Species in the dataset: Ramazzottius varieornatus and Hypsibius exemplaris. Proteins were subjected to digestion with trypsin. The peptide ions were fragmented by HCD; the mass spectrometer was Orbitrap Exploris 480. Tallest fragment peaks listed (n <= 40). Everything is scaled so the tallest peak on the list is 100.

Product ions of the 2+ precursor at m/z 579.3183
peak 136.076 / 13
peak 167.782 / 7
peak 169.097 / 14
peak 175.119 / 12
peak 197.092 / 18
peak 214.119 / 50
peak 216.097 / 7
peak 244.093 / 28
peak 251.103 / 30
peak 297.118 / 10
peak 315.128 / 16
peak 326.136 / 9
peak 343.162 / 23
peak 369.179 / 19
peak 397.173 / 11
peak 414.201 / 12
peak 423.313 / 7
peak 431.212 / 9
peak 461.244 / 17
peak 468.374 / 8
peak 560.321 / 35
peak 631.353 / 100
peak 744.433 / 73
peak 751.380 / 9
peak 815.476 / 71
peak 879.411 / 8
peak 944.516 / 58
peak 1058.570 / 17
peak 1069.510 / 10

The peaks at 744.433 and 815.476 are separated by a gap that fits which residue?
The separation is 71.043, consistent with alanine (A) at residue mass 71.037.

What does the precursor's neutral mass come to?
Take the m/z, subtract 1.00728, multiply what remains by 2, and you get 1156.622 Da.

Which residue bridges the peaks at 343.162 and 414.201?
The difference is 71.039, which corresponds to alanine (A), residue mass 71.037.

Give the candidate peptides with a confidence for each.
VNEALAVNTAR
Probability: 0.99

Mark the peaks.
175.119 y1
197.092 b2-NH3
214.119 b2
216.097 int(NT)
244.093 int(NE)
297.118 int(NEA-H2O)
315.128 int(NEA)
326.136 b3-NH3
343.162 b3
397.173 b4-NH3
414.201 b4
461.244 y4
560.321 y5
631.353 y6
744.433 y7
815.476 y8
944.516 y9
1058.570 y10

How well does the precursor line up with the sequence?
Error in ppm: +1.7 (calculated m/z 579.3173).

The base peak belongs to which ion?
The peak at m/z 631.353 is the ion y6, which here means the last 6 residues (AVNTAR), charge 1+.

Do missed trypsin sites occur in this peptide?
It has none.